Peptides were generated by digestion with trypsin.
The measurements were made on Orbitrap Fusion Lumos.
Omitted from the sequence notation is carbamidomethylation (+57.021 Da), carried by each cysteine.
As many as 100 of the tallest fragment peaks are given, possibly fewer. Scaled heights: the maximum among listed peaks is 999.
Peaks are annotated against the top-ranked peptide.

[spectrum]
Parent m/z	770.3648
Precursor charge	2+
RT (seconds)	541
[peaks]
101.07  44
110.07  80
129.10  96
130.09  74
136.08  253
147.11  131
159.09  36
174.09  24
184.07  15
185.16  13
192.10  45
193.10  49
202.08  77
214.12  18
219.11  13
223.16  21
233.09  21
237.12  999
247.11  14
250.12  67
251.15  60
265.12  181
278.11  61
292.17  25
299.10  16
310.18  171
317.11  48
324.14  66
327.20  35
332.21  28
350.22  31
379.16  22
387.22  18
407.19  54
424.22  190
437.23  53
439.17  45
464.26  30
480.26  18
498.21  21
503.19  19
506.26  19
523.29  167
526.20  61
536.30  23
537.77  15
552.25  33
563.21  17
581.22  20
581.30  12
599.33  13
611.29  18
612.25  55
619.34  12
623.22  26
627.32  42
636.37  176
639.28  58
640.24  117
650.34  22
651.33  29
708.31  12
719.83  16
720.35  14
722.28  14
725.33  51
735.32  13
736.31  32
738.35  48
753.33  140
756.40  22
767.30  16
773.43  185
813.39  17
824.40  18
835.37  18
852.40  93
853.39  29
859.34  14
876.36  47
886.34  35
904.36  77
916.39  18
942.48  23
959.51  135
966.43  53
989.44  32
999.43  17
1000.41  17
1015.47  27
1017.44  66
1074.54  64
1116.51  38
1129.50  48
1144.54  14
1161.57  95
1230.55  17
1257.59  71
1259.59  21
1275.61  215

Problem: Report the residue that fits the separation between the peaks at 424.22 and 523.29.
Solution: gap=99.07; residue=valine (V); residue mass=99.07

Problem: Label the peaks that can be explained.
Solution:
a2: 237.12
immonium Y: 136.08
y10: 1275.61
y3: 424.22
y6: 773.43
b2: 265.12
y5: 636.37
y2: 310.18
y4: 523.29
y7: 959.51
y1: 147.11
y1-H2O: 129.10
y9: 1161.57
immonium H: 110.07
b7: 904.36
int. NS: 202.08
y1-NH3: 130.09
y10-H2O: 1257.59
int. YN-CO: 250.12
int. WH: 324.14
b8: 1017.44
y8: 1074.54
int. SDWH: 526.20
int. YN: 278.11
int. HL: 251.15
y3-NH3: 407.19
int. WHL: 437.23
int. NSD: 317.11
a7: 876.36
int. DWH: 439.17
b9: 1116.51
immonium W: 159.09
b7-H2O: 886.34
int. LVN: 327.20
a8: 989.44
int. HLV: 350.22
int. HLVN: 464.26
y2-H2O: 292.17
int. NS-CO: 174.09
y7-NH3: 942.48
int. WHLV: 536.30
y6-NH3: 756.40
int. HL-CO: 223.16
b5: 581.22
int. NSDW: 503.19
y4-NH3: 506.26
int. VN: 214.12
y7++: 480.26
y6++: 387.22
b10: 1230.55
b5-H2O: 563.21
b8-NH3: 1000.41
b8-H2O: 999.43
b6: 767.30
y11++: 719.83
int. NSD-H2O: 299.10
y8++: 537.77
int. NS-H2O: 184.07
y9-NH3: 1144.54
b2-H2O: 247.11
y5-NH3: 619.34

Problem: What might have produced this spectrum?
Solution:
* TYNSDWHLVNYK (0.99)

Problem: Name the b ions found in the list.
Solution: b2, b5, b6, b7, b8, b9 and b10.

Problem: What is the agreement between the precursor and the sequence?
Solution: m/z (calc) = 770.3650; error = -0.2 ppm.